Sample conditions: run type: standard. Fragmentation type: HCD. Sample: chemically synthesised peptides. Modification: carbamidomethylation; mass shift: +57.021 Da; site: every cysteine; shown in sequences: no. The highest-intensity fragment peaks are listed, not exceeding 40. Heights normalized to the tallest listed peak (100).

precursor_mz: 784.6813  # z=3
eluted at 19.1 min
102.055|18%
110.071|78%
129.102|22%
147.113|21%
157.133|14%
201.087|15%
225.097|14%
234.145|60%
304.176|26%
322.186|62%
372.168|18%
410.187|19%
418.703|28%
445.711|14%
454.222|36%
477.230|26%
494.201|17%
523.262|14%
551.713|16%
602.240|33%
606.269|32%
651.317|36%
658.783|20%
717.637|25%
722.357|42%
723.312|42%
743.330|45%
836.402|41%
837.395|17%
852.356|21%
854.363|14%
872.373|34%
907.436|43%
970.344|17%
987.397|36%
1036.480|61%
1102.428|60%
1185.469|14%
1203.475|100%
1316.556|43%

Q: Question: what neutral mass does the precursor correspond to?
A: 2351.022 Da, where the mass equals 3 times (m/z − 1.00728).

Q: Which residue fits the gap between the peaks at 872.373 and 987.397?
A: With a residue mass of 115.027, aspartate (D) matches the gap of 115.024.

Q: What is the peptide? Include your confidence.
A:
1. ALHSNQANAELTDDEHENESK (firm, 99%)

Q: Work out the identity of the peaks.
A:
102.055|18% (Imm-E)
110.071|78% (Imm-H)
129.102|22% (y1-H2O)
147.113|21% (y1)
157.133|14% (a2)
201.087|15% (internal-AE)
225.097|14% (internal-HS)
234.145|60% (y2)
304.176|26% (b3-H2O)
322.186|62% (b3)
372.168|18% (y6++)
410.187|19% (b8-NH3++)
418.703|28% (b8++)
445.711|14% (b9-NH3++)
454.222|36% (b9++)
477.230|26% (y4)
494.201|17% (y8++)
523.262|14% (b5)
551.713|16% (y9++)
602.240|33% (y10++)
606.269|32% (y5)
651.317|36% (b6)
658.783|20% (y11++)
717.637|25% (?)
722.357|42% (b7)
723.312|42% (y19+++)
743.330|45% (y6)
836.402|41% (b8)
837.395|17% (?)
852.356|21% (?)
854.363|14% (y7-H2O)
872.373|34% (y7)
907.436|43% (b9)
970.344|17% (?)
987.397|36% (y8)
1036.480|61% (b10)
1102.428|60% (y9)
1185.469|14% (y10-H2O)
1203.475|100% (y10)
1316.556|43% (y11)